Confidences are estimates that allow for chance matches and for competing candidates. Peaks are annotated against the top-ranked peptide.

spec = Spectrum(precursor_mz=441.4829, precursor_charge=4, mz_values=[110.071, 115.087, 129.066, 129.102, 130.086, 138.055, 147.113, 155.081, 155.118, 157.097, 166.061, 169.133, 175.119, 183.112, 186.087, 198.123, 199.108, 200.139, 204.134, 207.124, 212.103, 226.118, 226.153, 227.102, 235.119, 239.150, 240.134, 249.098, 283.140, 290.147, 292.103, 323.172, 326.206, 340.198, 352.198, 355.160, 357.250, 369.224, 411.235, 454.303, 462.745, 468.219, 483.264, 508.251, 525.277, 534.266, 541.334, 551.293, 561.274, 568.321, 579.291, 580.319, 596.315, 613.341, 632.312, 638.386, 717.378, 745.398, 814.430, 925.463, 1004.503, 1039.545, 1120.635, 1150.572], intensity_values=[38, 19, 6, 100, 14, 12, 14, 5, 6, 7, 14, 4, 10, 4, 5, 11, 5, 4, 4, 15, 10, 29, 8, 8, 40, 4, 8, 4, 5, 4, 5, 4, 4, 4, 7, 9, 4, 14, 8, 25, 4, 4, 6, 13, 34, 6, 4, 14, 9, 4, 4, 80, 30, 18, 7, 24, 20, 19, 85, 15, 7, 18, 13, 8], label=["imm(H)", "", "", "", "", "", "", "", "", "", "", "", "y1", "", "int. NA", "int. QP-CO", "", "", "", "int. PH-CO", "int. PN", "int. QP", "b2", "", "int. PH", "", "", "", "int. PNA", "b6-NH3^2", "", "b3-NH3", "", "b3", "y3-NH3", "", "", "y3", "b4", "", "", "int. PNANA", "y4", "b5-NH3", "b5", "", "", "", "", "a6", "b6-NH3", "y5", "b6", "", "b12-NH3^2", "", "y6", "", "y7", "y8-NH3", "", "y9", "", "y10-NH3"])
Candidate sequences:
1. KPNANAQPQPHPNPPR [99%]
Modified residues: none
Molecular formula: C76H119N27O22
Calculated mass: 1761.9023 Da
Precursor error: +0.1 ppm
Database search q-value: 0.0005
From protein: Protein CASC3 (LOC118277188, A0A9R0DSL3)
Protein's organism: Spodoptera frugiperda
Observed mass: 1761.902 Da

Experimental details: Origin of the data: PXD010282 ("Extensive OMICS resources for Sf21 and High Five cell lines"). Organisms in this study: Spodoptera frugiperda and Trichoplusia ni. Conditions of this sample: strain: Sf21; material: cells; extract: tryptic peptides, high pH reversed-phase prefractionated; method: MaxQuant Andromeda peak list, HCD FTMS. The protease used was trypsin. Fragment peaks have been charge-reduced to 1+ wherever their charge could be determined.